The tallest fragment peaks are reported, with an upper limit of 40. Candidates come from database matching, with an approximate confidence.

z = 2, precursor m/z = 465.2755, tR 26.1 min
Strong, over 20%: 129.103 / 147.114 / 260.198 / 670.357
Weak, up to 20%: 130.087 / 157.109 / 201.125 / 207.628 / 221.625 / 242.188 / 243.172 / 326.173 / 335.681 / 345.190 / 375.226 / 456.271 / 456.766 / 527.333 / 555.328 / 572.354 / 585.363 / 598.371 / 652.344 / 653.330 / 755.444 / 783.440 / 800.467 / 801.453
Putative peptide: RTSPLDLK
Confidence: 99%
Next best: none
Mods: none
Theoretical neutral mass: 928.5342 Da
Matched intensity: 93%
Bond coverage: 5 of 7
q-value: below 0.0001
Measured neutral mass: 928.536 Da
Order not shown by the fragments: R1-S3
Explained peaks: y1 147.114, y2 260.198, y3 375.226, y5 585.363, b3 345.190, b4(2+) 221.625, b5 555.328, b6 670.357, b6(2+) 335.681, b7 783.440, y1-H2O 129.103, y1-NH3 130.087, y2-H2O 242.188, y2-NH3 243.172, b6-H2O 652.344, b6-NH3 653.330, a5 527.333, a7 755.444, precursor-H2O(2+) 456.271, precursor-NH3(2+) 456.766, internal PLD 326.173

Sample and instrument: Protease: trypsin. Instrument used: Orbitrap Exploris 480. Fragmentation used: HCD.